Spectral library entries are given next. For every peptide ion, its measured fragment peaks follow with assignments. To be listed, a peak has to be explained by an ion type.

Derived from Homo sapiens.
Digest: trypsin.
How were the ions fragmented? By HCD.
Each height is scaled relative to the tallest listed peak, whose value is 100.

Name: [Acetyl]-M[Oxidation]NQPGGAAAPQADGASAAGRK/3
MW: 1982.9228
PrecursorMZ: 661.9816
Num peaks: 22
129.103 68 y(1)-H2O
147.113 21 y(1)
190.054 86 b(1)
212.103 13 int. PGG
283.141 39 int. QPG
297.156 12 int. APQ
304.097 14 b(2)
354.178 46 int. PGGAA
368.158 12 b(3)-CH4SO
425.215 52 int. PGGAAA
431.269 11 y(4)
432.156 13 b(3)
564.792 32 y(12)^2
589.344 16 y(6)
717.401 40 y(8)
776.897 39 y(18)^2
832.431 29 y(9)
903.467 28 y(10)
1111.552 10 y(12)-NH3
1128.578 100 y(12)
1199.624 16 y(13)
1270.656 11 y(14)
Est. probability: 0.99

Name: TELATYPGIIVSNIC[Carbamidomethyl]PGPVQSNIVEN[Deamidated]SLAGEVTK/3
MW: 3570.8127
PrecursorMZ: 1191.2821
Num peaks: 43
155.082 6 int. PG
203.103 9 a(2)
231.097 26 b(2)
248.161 15 y(2)
268.166 17 int. PGI
315.166 8 int. SNI
344.182 19 b(3)
347.230 20 y(3)
351.203 8 int. PGPV
381.251 10 int. PGII
397.206 8 b(4)-H2O
415.218 12 b(4)
479.260 14 int. PGPVQ
480.319 13 int. PGIIV
498.256 16 b(5)-H2O
516.265 11 b(5)
533.293 27 y(5)
604.333 17 y(6)
661.319 49 b(6)-H2O
679.331 32 b(6)
717.414 15 y(7)
804.446 32 y(8)
893.478 14 y(17)^2
919.476 42 y(9)
928.480 12 b(9)-H2O
929.482 13 b(9)-H2O M+1
946.500 12 b(9)
961.988 11 y(19)-NH3^2
970.504 100 y(19)^2
1048.518 42 y(10)
1050.521 46 y(20)^2
1059.570 9 b(10)
1147.590 51 y(11)
1260.679 12 y(12)
1374.725 13 y(13)
1438.740 5 y(28)-NH3^2
1447.258 19 y(28)^2
1461.736 16 y(14)
1589.789 5 y(15)
1590.790 9 y(15) M+1
1615.789 11 b(15)-NH3
1786.916 8 b(17)
1940.023 27 y(19)
Est. probability: 0.99

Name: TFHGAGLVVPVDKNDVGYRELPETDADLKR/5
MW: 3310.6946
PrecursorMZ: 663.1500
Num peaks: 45
110.071 5 imm. H
169.133 10 int. VP-CO
175.119 8 y(1)
197.128 5 int. VP
200.139 4 y(3)-NH3^2
208.652 5 y(3)^2
221.128 7 a(2)
301.684 11 y(5)^2
303.214 4 y(2)
312.155 6 int. PVD
386.183 10 b(3)
392.211 6 b(8)^2
409.722 5 y(7)^2
416.298 13 y(3)
514.241 4 b(5)
522.769 5 y(9)^2
531.325 11 y(4)
571.264 5 b(6)
587.975 15 y(15)^3
602.360 12 y(5)
613.525 9 y(28)^5
613.724 12 y(28)^5 M+1
669.316 7 int. PVDKND
684.346 35 b(7)
707.033 6 y(18)^3
717.387 9 y(6)
745.372 13 y(19)^3
755.422 4 a(8)
765.400 5 b(8)-H2O
766.902 12 b(15)-H2O^2
775.905 4 b(15)^2
783.413 55 b(8)
810.747 100 y(21)^3
818.428 10 y(7)
831.924 10 y(14)^2
832.430 12 y(14)^2 M+1
843.770 5 y(22)^3
844.098 11 y(22)^3 M+1
881.458 13 y(15)^2
882.481 21 b(9)
938.966 6 y(16)^2
995.996 11 y(17)^2
1044.536 6 y(9)
1060.041 4 y(18)^2
1117.552 10 y(19)^2
Est. probability: 0.90